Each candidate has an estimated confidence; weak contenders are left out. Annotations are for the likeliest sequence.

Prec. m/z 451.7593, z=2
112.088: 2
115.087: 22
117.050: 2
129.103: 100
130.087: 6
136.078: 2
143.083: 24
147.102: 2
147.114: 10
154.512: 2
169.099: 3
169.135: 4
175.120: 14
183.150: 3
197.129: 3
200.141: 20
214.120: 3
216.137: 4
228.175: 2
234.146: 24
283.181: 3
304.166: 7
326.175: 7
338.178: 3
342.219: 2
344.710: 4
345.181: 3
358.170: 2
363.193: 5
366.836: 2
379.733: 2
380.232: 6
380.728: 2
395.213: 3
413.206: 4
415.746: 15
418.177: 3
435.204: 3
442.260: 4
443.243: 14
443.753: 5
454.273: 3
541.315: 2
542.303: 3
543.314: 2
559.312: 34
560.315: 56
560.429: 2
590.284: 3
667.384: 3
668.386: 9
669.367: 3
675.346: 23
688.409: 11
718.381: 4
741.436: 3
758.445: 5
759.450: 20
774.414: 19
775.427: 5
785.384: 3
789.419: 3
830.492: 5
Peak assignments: 112.088 [immonium R-NH3], 175.120 [y1], 228.175 [b2], 304.166 [y2], 338.178 [y5²⁺], 342.219 [b3], 443.243 [precursor-NH3²⁺], 675.346 [y5], 774.414 [y6]
Candidate sequences:
#1 KVNKEER (prob. 85%)
Calculated mass: 901.4981 Da; Precursor error: +6.5 ppm; Intensity explained: 15%; Bonds covered: 5 of 6; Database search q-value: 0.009; Protein: DNA-directed RNA polymerase subunit beta (rpoB, A0A1M6LZP6); Order taken from the database: K4-E5

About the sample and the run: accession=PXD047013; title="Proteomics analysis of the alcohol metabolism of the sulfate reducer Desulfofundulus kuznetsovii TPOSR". The sample comes from Desulfofundulus sp. TPOSR. Recorded for this sample: strain: TPOSR (DSM 110707); genome: GCF_011393055.1; material: cells; treatment: methanol (20 mM) as electron donor; time: mid-exponential phase. Digestion protease: trypsin. Fragmentation by HCD; spectra measured on Orbitrap Exploris 480.